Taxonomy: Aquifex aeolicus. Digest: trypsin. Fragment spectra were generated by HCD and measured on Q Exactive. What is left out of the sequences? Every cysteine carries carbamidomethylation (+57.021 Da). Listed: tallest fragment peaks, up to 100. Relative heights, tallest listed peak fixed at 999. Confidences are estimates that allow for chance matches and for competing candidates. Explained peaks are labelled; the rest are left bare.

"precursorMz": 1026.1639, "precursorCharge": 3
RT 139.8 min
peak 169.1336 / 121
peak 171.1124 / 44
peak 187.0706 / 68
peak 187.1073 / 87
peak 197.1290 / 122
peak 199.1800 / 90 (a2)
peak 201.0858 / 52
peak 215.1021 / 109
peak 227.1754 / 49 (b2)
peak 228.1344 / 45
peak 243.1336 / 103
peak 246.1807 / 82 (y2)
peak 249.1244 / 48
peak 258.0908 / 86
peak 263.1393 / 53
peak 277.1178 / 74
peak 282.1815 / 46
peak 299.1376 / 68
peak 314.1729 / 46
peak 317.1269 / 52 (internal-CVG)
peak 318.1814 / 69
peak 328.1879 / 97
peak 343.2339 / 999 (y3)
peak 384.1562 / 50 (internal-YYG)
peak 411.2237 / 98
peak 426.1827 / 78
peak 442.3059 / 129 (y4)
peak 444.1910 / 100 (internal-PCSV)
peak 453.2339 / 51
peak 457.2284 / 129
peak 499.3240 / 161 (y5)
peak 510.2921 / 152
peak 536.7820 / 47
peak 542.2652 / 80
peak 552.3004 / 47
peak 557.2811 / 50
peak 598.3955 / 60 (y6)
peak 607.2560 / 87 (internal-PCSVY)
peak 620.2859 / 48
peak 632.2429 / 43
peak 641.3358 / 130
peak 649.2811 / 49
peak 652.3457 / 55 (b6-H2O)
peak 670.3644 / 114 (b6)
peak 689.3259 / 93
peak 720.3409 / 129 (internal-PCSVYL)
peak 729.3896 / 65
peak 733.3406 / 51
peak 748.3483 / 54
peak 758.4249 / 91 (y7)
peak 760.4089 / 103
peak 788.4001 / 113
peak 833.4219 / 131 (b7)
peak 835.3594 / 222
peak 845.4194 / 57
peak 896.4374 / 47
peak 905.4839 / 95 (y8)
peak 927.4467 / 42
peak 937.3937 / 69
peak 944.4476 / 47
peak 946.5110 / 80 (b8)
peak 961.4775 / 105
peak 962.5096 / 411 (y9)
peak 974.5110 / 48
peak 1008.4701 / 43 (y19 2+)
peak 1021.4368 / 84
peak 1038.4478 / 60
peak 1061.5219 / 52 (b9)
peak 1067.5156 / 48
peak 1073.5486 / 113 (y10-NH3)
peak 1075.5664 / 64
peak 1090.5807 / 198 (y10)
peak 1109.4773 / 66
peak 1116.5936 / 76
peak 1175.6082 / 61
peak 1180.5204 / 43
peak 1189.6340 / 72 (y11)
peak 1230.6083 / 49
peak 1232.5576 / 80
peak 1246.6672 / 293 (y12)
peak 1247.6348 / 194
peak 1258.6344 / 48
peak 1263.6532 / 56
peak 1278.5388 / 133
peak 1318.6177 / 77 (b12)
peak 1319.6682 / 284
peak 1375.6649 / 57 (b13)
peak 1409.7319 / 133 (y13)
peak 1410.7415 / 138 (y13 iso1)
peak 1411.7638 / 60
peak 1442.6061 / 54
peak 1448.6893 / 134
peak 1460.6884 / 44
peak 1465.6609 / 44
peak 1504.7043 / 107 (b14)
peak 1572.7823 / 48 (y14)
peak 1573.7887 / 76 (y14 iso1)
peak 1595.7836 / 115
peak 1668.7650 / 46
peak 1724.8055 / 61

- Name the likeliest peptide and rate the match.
  ILPCSVYLDGEAGEYYGVQGFCVGVPVK [very high, 99%]

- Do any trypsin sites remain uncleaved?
  No.

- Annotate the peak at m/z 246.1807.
  That's y2 at m/z 246.1807, in other words the last 2 residues (VK), charge 1+.

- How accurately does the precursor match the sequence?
  A theoretical m/z of 1026.1647 puts the error at -0.8 ppm.